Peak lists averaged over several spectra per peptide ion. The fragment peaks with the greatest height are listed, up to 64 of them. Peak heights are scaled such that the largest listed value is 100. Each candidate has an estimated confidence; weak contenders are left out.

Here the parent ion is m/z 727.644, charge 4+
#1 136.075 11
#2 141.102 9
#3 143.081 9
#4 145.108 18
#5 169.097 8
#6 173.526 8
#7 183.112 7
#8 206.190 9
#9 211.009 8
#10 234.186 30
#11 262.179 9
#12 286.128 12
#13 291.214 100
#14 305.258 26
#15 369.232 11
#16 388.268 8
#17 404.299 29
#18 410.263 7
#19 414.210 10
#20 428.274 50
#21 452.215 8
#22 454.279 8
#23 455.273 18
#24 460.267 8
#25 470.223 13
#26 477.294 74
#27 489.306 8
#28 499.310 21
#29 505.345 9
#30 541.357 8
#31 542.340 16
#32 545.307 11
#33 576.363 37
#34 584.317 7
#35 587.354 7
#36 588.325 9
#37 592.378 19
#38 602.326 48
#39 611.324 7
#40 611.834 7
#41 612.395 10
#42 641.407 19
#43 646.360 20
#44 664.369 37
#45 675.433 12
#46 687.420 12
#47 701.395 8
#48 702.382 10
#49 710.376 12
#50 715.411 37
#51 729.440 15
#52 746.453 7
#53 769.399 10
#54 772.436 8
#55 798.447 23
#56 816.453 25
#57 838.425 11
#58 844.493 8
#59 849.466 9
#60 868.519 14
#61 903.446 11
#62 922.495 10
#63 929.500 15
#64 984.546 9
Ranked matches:
* [+144.1021]-EGTLGLTPAVSDLFAAINASC[+57.0215]VVWK[+144.1021], probable
Modified residues: an iTRAQ 4-plex tag on the N-terminus, carbamidomethylation on C21 and an iTRAQ 4-plex tag on K25; Monoisotopic mass: 2906.5456 Da; Intensity explained: 47%; Order not fixed by the main ion series: E1-L4, P8-A9, V10-A15, A16-A19, S20-C21
Ion assignments:
y1 291.21
y2 477.29
b5 602.33
b6 715.41
y3 576.36
b7 816.45
b7-H2O 798.45
y10²⁺ 646.36
intact tag 145.11
internal-PAVSD 470.22
y4 675.43
a6 687.42
b4 545.31
y6 922.50
b3-H2O 414.21
b9 984.55
internal-AA 143.08
internal-PA-CO 141.10
internal-PA 169.10
y2-NH3 460.27
b5-H2O 584.32

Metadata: organism=Plasmodium falciparum. Peptide fragmentation: HCD.